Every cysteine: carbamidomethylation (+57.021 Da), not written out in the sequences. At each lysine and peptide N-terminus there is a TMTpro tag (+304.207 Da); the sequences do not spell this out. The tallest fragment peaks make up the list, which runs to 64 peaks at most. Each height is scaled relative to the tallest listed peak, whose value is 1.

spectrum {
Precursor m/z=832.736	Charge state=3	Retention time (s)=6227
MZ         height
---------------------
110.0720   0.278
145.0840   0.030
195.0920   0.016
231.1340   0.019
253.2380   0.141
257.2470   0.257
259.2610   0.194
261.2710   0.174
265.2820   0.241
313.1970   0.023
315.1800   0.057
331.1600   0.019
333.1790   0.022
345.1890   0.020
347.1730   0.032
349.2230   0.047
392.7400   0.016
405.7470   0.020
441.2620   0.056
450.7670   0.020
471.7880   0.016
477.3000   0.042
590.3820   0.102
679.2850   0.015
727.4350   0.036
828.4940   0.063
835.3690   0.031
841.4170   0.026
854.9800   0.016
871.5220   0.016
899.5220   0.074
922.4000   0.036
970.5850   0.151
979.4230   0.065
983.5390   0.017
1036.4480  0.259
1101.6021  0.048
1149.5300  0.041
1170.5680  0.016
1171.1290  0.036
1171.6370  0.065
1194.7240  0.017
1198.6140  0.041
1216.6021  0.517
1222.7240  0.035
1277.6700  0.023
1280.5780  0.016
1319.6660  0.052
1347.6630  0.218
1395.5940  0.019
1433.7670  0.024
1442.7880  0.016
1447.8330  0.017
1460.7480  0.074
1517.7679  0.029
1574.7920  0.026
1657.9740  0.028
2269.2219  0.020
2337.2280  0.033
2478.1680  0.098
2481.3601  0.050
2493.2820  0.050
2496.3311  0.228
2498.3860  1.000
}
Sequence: TAIHTAAMDMLGGSGVESQCR
ID confidence: secure
PTMs: only the fixed ones
Chemical formula: C95[13C]7H171N29[15N]2O35S3
Matched intensity: 30%
Cleavages seen: 13 of 20
Identified fragments: 110.0720: Imm-H; 405.7470: b5-H2O++; 441.2620: b6-H2O++; 477.3000: b2+; 590.3820: b3+; 679.2850: y5+; 727.4350: b4+; 828.4940: b5+; 835.3690: y7+; 899.5220: b6+; 922.4000: y8+; 979.4230: y9+; 1036.4480: y10+; 1101.6021: b8+; 1149.5300: y11+; 1198.6140: b9-H2O+; 1280.5780: y12+; 1319.6660: a10+; 1347.6630: b10+; 1395.5940: y13+; 1460.7480: b11+; 1517.7679: b12+; 1574.7920: b13+
Likely co-fragmented peptide: IDQEKPQPIPYVYGSR [z=3] - 841.4170: y7+; 1222.7240: b5+; 1447.8330: b7+; 1657.9740: b9+

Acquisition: Sample organism: Cricetulus griseus. The sample: run type: fraction series; strain: CHO-K1 GS; material: cells; extract: tryptic peptides, high pH reversed-phase fraction; fraction: fraction 3. Enzyme: trypsin. Data were collected on timsTOF Pro.